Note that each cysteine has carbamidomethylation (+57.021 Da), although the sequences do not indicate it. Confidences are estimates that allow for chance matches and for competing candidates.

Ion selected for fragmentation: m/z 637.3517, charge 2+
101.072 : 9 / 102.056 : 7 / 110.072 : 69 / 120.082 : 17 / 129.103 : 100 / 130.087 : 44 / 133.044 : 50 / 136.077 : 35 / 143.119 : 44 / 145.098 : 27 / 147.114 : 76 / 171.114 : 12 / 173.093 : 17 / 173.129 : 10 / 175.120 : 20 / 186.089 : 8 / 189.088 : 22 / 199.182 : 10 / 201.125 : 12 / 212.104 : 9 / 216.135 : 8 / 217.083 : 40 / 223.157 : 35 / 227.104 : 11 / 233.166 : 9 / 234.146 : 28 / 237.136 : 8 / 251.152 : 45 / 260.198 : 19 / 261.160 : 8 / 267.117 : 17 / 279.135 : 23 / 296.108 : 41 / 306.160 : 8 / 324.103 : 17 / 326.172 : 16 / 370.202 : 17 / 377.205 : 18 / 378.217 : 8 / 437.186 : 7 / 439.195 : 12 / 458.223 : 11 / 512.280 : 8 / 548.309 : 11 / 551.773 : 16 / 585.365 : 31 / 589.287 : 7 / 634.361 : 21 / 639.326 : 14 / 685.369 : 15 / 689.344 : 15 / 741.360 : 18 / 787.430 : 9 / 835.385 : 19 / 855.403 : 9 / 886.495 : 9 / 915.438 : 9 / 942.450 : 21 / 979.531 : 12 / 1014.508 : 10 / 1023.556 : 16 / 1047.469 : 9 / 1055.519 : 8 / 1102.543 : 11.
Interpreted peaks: y1 (147.114), y2 (260.198), y5 (585.365), y7 (787.430), y8 (886.495), y9 (1023.556), y9(2+) (512.280), b2 (251.152), b6 (689.344), b8 (915.438), b8(2+) (458.223), b9 (1014.508), y1-18 (129.103), y1-17 (130.087), b3-18 (370.202), a2 (223.157), int. PEV (326.172), int. HVSD (439.195), immonium E (102.056), immonium H (110.072)
Leading candidate: HLHVSDPEVIK 99%
PTMs: none | Elemental formula: C57H92N16O17 | Theoretical neutral mass: 1272.6826 Da | Share of listed intensity explained: 43% | Bonds covered: 7 of 10 | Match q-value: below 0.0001 | Precursor neutral mass: 1272.689 Da | Order not fixed by the main ion series: H1-L2, S5-D6, P7-E8

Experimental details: The biological source of the sample is Candida albicans. Recorded for this sample: material: isolated mitochondria; extract: FASP trypsin digest. The digesting enzyme was trypsin. How were the spectra acquired? On LTQ Orbitrap Elite, using HCD.